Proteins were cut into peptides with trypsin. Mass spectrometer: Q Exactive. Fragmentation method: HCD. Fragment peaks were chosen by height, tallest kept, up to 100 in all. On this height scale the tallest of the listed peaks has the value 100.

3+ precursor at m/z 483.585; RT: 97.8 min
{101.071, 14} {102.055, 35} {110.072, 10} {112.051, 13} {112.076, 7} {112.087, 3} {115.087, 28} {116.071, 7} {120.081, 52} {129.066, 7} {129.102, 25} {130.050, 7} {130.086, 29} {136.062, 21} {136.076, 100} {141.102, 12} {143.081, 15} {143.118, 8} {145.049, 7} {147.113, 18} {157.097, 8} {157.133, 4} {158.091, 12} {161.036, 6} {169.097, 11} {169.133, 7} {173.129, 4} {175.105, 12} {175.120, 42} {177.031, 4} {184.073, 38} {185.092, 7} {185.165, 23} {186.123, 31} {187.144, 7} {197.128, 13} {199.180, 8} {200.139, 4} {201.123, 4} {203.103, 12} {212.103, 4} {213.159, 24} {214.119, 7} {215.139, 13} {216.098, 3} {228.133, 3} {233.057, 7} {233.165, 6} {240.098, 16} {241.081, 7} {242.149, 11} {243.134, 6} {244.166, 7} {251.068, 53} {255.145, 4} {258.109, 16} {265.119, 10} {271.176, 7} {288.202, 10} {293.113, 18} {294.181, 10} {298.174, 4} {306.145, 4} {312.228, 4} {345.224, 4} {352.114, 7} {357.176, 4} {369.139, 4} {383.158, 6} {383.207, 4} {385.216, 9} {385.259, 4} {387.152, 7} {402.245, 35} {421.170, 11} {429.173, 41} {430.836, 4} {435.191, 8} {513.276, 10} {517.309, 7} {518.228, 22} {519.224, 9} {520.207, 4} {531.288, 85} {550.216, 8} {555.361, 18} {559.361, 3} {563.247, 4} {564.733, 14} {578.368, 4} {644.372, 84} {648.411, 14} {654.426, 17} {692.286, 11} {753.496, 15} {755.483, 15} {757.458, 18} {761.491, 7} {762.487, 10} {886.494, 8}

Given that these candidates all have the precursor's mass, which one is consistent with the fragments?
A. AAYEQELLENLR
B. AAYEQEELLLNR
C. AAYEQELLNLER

A, i.e. AAYEQELLENLR.

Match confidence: 0.99
Identified fragments:
* 136.076 = imm. Y
* 531.288 = y(4)
* 644.372 = y(5)
* 175.120 = y(1)
* 402.245 = y(3)
* 102.055 = imm. E
* 115.087 = a(2)
* 757.458 = y(6)
* 143.081 = b(2)
* 101.071 = imm. Q
* 158.091 = y(1)-NH3
* 692.286 = b(6)
* 421.170 = internal-YEQ
* 288.202 = y(2)
* 513.276 = y(4)-H2O
* 385.216 = y(3)-NH3
* 550.216 = internal-YEQE
* 435.191 = b(4)
* 886.494 = y(7)
* 271.176 = y(2)-NH3
* 387.152 = internal-EQE
* 306.145 = b(3)
* 369.139 = internal-EQE-H2O
* 563.247 = b(5)
* 357.176 = internal-LEN
* 112.087 = imm. R-NH3